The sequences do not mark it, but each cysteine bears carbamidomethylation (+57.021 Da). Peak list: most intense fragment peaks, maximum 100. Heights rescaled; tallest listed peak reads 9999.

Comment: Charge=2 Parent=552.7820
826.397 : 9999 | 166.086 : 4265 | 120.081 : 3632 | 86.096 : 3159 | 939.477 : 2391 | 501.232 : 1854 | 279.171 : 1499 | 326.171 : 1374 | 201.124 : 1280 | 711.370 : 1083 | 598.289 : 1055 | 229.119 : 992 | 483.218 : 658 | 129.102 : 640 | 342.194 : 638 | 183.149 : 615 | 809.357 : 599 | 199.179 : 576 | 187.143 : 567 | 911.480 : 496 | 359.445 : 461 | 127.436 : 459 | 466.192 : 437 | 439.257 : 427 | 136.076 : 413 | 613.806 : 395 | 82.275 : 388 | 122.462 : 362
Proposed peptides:
* KQDEPIDLF	firm, 99%
Mods: none; Precursor error: -0.4 ppm; Protein: T-complex protein 1 subunit zeta (CCT6A, P40227); Location: 181-189; Termini: one end was not made by the enzyme; Residues the ladder does not order: K1-E4
Assigned peaks:
86.096  imm. L/I
120.081  imm. F
166.086  y1
201.124  internal ID-CO
229.119  internal ID
279.171  y2
326.171  internal PID
439.257  internal PIDL
483.218  b4-H2O
501.232  b4
598.289  b5
711.370  b6
826.397  b7
911.480  a8
939.477  b8

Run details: Organism(s): Homo sapiens. Conditions of this sample: strain: HEK293T; material: cells; genotype: overexpression of FLAG-tagged LARS; extract: anti-FLAG affinity purification, in-gel digest of LARS band. enzyme=trypsin. Instrument: Orbitrap Eclipse.